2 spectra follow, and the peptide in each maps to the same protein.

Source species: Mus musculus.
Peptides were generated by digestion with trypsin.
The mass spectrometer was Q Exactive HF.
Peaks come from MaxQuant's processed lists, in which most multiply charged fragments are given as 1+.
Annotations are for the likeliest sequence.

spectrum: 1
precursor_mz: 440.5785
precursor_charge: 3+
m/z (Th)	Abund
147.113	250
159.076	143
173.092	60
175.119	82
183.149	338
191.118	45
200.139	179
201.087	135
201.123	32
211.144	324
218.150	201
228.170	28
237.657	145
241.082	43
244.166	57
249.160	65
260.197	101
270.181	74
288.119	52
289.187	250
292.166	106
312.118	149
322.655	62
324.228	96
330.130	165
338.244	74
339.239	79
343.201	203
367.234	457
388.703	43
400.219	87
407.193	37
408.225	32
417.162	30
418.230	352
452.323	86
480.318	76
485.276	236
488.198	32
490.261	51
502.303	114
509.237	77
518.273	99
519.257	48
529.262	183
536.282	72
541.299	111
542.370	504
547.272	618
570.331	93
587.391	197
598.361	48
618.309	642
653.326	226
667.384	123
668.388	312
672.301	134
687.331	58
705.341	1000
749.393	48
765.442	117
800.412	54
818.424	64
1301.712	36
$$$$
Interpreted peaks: 147.113 (y1) | 159.076 (internal SA) | 173.092 (internal AE-CO) | 183.149 (internal PL-CO) | 200.139 (y2-H2O) | 201.087 (internal AE) | 201.123 (y2-NH3) | 211.144 (internal PL) | 218.150 (y2) | 288.119 (internal SAE) | 289.187 (y3) | 292.166 (b2) | 312.118 (internal AEE-H2O) | 324.228 (internal PLL) | 330.130 (internal AEE) | 339.239 (internal KPL) | 343.201 (b6-NH3²⁺) | 400.219 (y4-H2O) | 417.162 (internal SAEE) | 418.230 (y4) | 452.323 (internal KPLL) | 485.276 (b4-NH3) | 502.303 (b4) | 529.262 (y5-H2O) | 547.272 (y5) | 598.361 (b5-NH3) | 618.309 (y6) | 687.331 (y7-H2O) | 705.341 (y7) | 800.412 (y8-H2O) | 818.424 (y8)
Proposed peptide: YKPLLSAEEAAK (0.99)

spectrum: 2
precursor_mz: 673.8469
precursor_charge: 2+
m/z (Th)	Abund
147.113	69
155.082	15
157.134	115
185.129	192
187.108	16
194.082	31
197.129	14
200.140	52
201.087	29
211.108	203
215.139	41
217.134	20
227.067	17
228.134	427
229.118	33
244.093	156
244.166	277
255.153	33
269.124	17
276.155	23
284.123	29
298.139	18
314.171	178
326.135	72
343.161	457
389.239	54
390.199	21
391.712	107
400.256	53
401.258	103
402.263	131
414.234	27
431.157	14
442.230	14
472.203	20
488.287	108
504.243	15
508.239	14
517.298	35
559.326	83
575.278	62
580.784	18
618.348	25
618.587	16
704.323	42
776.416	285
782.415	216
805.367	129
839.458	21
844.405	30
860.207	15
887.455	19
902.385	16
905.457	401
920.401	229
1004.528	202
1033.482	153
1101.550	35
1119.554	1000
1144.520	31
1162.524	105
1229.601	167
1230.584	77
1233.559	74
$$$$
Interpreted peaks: 147.113 (y1) | 200.140 (a2) | 211.108 (b2-NH3) | 228.134 (b2) | 229.118 (internal VE) | 244.093 (internal QD) | 276.155 (y2) | 326.135 (b3-NH3) | 343.161 (b3) | 389.239 (y3) | 414.234 (a4) | 442.230 (b4) | 472.203 (internal QDVE) | 517.298 (y4) | 618.348 (y5) | 776.416 (y7) | 887.455 (y8-H2O) | 905.457 (y8) | 1004.528 (y9) | 1101.550 (y10-H2O) | 1119.554 (y10) | 1229.601 (y11-H2O) | 1230.584 (y11-NH3)
Proposed peptide: VQDVETGTQLEK (0.99)

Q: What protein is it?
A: Staphylococcal nuclease domain-containing protein 1 (Snd1, Q78PY7).

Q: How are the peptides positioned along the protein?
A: YKPLLSAEEAAK (640-651), VQDVETGTQLEK (698-709).

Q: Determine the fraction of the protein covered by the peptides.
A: A total of 24 of 910 residues (3%).